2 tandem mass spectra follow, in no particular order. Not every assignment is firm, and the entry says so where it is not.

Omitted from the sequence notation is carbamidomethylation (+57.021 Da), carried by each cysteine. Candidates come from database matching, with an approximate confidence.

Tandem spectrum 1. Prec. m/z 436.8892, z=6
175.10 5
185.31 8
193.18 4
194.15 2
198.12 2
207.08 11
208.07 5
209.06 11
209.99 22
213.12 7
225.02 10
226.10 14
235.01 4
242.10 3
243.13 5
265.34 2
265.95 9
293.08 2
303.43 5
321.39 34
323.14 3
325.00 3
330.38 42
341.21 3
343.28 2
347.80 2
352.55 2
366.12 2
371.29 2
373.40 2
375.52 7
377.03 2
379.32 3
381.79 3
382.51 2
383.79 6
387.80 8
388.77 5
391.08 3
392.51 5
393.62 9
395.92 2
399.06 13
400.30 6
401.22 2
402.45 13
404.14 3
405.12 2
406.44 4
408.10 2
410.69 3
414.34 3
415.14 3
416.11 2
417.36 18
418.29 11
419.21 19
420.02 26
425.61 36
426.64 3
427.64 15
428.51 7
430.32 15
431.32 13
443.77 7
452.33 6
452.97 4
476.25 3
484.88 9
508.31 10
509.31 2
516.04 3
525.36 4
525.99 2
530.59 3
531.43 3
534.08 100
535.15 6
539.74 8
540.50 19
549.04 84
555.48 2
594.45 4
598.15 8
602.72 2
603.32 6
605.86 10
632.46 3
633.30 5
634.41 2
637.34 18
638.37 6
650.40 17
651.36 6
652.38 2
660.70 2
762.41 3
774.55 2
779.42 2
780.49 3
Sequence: not identified
Observed mass: 2615.292 Da

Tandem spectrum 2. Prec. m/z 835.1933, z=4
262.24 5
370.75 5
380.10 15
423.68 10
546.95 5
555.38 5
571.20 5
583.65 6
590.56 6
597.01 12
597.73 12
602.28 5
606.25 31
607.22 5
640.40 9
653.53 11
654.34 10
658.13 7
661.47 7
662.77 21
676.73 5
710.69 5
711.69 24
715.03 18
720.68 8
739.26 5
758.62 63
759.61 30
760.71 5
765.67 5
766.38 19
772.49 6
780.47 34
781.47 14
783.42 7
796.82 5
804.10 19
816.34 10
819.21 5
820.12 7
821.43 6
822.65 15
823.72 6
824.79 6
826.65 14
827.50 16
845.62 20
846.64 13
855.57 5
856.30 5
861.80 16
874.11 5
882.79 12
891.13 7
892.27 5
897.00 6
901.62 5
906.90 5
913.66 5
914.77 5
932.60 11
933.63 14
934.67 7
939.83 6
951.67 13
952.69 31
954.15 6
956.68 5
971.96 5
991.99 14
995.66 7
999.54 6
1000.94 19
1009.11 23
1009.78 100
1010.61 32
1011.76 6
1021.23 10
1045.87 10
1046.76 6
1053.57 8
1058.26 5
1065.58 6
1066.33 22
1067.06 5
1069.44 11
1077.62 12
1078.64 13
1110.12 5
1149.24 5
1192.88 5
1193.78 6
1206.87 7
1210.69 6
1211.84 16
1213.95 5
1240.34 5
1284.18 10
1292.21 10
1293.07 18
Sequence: no peptide assigned
Observed mass: 3336.744 Da

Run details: organism=Homo sapiens. Conditions of this sample: extract: FLAG immunoprecipitate. Proteolysis: trypsin. Instrument of acquisition: LTQ Orbitrap XL. Fragment tolerance: 0.5 m/z.